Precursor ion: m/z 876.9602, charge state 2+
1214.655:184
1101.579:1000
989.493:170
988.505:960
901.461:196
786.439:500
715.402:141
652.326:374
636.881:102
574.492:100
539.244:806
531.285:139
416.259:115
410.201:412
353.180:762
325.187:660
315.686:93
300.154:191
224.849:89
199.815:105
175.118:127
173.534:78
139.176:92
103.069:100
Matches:
* [Gln->pyro-Glu]-QGAIGEILSDAAIDQIR (high, 99%)
Modifications: cyclisation to pyroglutamate on the N-terminus
Chemical formula: C75H125N21O27
Calculated mass: 1751.9054 Da
Precursor error: +0.3 ppm
Share of listed intensity explained: 88%
Bonds covered: 11 of 16
Species: Dictyostelium discoideum
Neutral mass: 1751.906 Da
Order not fixed by the main ion series: Q1-I4, A12-I13, Q15-I16
Fragment matches: y(1) at 175.12; y(3) at 416.26; y(4) at 531.29; y(6) at 715.40; y(7) at 786.44; y(8) at 901.46; y(9) at 988.51; y(10) at 1101.58; y(11) at 1214.66; b(4) at 353.18; b(5) at 410.20; b(6) at 539.24; b(7) at 652.33; a(4) at 325.19; internal-IGE at 300.15

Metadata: Species listed for the study: Dictyostelium discoideum and Salmonella enterica subsp. enterica serovar Typhimurium str. 14028S. Recorded for this sample: fraction: gel slice 1. The peptides result from digestion with trypsin. Measured on Q Exactive (HCD).